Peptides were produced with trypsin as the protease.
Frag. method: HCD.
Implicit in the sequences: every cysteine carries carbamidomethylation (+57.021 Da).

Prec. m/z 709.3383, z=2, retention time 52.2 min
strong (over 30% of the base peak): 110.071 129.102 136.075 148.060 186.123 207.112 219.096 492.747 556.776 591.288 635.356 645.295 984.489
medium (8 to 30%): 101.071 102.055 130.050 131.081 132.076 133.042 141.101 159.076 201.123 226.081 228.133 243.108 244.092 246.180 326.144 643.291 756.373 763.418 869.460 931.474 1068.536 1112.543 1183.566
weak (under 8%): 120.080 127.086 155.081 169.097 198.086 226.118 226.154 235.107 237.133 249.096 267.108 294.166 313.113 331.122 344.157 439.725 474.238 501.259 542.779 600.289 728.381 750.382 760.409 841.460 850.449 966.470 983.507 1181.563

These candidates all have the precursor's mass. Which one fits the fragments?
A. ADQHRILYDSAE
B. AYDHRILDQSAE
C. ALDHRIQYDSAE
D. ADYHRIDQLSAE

Option: B; peptide: AYDHRILDQSAE.

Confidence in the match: 99%
Explained peaks: 148.060 (y1), 219.096 (y2), 931.474 (y8), 1068.536 (y9), 1183.566 (y10), 235.107 (b2), 643.291 (b5), 756.373 (b6), 869.460 (b7), 984.489 (b8), 492.747 (b8^2+), 1112.543 (b9), 556.776 (b9^2+), 600.289 (b10^2+), 130.050 (y1-H2O), 966.470 (b8-H2O), 1181.563 (b10-H2O), 591.288 (b10-H2O^2+), 207.112 (a2), 728.381 (a6), 841.460 (a7), 131.081 (internal-SA-CO), 159.076 (internal-SA), 244.092 (internal-DQ), 294.166 (internal-HR), 313.113 (internal-DQS-H2O), 331.122 (internal-DQS), 101.071 (Q immonium), 102.055 (E immonium), 110.071 (H immonium), 136.075 (Y immonium)